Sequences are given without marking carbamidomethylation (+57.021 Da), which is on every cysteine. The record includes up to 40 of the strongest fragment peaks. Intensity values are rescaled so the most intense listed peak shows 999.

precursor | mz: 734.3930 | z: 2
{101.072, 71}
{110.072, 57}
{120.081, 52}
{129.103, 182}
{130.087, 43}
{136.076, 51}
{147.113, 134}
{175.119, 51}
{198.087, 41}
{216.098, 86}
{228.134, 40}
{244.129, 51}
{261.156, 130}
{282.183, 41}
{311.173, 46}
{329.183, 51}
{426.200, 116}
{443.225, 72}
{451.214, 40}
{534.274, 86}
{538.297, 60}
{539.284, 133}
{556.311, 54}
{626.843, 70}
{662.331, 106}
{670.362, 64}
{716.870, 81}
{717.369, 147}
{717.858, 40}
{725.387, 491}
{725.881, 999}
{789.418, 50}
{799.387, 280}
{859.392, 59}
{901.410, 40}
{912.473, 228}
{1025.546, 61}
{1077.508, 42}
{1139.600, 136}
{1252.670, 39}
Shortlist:
* QSLNIIHQCLNK: firm, 99%
PTMs: only the fixed ones | Chemical formula: C62H106N20O19S | Share of listed intensity explained: 84% | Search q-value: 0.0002 | Precursor neutral mass: 1466.771 Da
Annotation:
101.072	a1+
110.072	H immonium
129.103	y1-H2O+
130.087	y1-NH3+
147.113	y1+
198.087	b2-H2O+
216.098	b2+
228.134	int LN
244.129	y2-NH3+
261.156	y2+
311.173	b3-H2O+
329.183	b3+
426.200	b4-NH3+
443.225	b4+
534.274	y4+
538.297	b5-H2O+
539.284	b5-NH3+
556.311	b5+
626.843	y10++
662.331	y5+
670.362	y11++
725.387	precursor-H2O++
725.881	precursor-NH3++
799.387	y6+
912.473	y7+
1077.508	b9-NH3+
1139.600	y9+

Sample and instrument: The study covers Caenorhabditis briggsae and Pristionchus pacificus. The sample: material: whole animals (gravid adults); genotype: wild type; treatment: IgG control (rabbit IgG); time: adult; extract: immunoprecipitation. The peptides result from digestion with trypsin. Run on Q Exactive Plus, fragmented with HCD.